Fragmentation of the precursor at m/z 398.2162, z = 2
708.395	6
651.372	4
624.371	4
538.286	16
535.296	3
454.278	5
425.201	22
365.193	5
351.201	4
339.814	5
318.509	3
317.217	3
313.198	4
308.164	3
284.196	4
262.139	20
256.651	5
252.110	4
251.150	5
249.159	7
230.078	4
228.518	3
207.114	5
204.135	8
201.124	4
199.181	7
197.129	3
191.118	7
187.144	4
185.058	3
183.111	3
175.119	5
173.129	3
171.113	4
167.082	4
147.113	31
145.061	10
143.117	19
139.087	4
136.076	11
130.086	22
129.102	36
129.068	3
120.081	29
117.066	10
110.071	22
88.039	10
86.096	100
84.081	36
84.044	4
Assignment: SGILYDK
Assignment confidence: 65%
Not ruled out: SGLIYDK 30%
Explained peaks for the leading candidate:
immonium K-NH3	84.081
immonium L/I	86.096
immonium D	88.039
a2	117.066
y1-H2O	129.102
y1-NH3	130.086
immonium Y	136.076
internal GI-CO	143.117
b2	145.061
y1	147.113
internal GI	171.113
y2	262.139
internal GIL	284.196
y3	425.201
y4	538.286
y5	651.372
y6	708.395

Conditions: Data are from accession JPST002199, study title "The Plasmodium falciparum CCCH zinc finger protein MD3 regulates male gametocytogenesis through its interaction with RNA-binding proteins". BioID proximity labelling in gametocytes, streptavidin enrichment of biotinylated proteins, then LC-MS/MS proteomics. The peptides come from proteins digested with trypsin. Spectra were acquired by HCD fragmentation.